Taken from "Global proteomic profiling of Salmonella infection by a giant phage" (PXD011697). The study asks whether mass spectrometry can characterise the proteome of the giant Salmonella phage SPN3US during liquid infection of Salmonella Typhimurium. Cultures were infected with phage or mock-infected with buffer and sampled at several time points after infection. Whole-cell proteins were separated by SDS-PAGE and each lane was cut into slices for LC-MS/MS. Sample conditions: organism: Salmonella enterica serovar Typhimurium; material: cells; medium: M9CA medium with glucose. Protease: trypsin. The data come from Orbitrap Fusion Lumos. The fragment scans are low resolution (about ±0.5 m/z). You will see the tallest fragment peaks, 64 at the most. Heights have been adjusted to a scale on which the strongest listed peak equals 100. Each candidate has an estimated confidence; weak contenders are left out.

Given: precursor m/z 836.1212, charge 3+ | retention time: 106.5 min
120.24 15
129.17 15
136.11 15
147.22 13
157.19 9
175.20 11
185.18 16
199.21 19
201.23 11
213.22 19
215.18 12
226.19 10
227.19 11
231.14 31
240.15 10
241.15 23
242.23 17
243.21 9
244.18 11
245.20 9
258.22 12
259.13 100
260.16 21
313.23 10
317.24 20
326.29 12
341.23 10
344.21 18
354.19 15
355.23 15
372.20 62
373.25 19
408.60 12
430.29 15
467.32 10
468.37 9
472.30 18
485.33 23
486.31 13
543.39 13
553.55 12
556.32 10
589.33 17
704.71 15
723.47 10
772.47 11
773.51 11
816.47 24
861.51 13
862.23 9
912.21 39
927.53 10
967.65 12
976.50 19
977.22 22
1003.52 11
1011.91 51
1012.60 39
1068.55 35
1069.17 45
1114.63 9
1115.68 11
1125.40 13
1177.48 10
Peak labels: 147.22 [y1 +K]; 317.24 [y3 +GL]; 430.29 [y4 +L]; 543.39 [y5 +L]; 772.47 [y8 +ASA]; 1114.63 [y12]; 704.71 [y15++ +HGV]; 1011.91 [y22++]; 1068.55 [y23++ +I]; 259.13 [b2 +[Formyl]-TE]; 372.20 [b3 +I]; 485.33 [b4 +I]; 556.32 [b5 +A]; 129.17 [y1-H2O]; 241.15 [b2-H2O]; 354.19 [b3-H2O]; 467.32 [b4-H2O]; 723.47 [b15-H2O++]; 231.14 [a2]; 344.21 [a3]; 373.25 [b3 isotope]
Interpretation: [Formyl]-TEIIAETGAGQHGVASALASALLGLK
Match confidence: 40%
Precursor neutral mass: 2505.342 Da